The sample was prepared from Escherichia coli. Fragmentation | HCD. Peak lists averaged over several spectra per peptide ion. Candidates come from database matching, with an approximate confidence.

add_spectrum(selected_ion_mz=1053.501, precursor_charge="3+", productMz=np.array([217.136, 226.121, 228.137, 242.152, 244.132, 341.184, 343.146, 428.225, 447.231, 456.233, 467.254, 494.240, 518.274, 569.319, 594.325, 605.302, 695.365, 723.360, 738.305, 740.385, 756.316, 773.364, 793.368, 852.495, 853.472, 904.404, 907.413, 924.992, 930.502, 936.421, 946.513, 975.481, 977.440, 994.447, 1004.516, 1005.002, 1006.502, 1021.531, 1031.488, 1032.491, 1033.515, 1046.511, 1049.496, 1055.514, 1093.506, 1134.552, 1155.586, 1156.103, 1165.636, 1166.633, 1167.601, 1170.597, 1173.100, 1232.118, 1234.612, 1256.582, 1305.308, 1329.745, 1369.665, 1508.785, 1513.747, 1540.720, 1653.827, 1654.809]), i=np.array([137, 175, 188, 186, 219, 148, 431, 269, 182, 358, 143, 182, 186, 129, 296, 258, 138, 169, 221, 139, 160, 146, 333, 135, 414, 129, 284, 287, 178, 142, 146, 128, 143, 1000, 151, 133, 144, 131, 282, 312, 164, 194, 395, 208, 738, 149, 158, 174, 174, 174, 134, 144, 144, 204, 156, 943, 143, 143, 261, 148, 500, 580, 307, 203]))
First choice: QSDNQTVYIPMN(deam)IIGNLYVSNGMSAGNTR
Confidence: high, 95%
Mods: deamidation on N12
Molecular formula: C133H212N38O47S2
Intensity explained: 47%
Source protein: Ribosomal protein S12 methylthiotransferase accessory factor YcaO (ycaO, P75838)
Location: 161-189
Order taken from the database: Q1-Y8, P10-I13, G15-N16, G22-M23, G26-R29
Peak annotations: y10 = 994.45 | y12 = 1256.58 | y11 = 1093.51 | y15 = 1540.72 | b9 = 1049.50 | y8 = 793.37 | b9-H2O iso1 = 1032.49 | y16 = 1653.83 | y9 = 907.41 | b9-H2O = 1031.49 | y13 = 1369.67 | y6 = 605.30 | y20²⁺ = 1055.51 | y16 iso1 = 1654.81 | y20-H2O²⁺ = 1046.51 | internal NL = 228.14 | y5 = 518.27 | y4 = 447.23 | b7-NH3 = 756.32 | y23-NH3²⁺ = 1234.61 | b8 = 936.42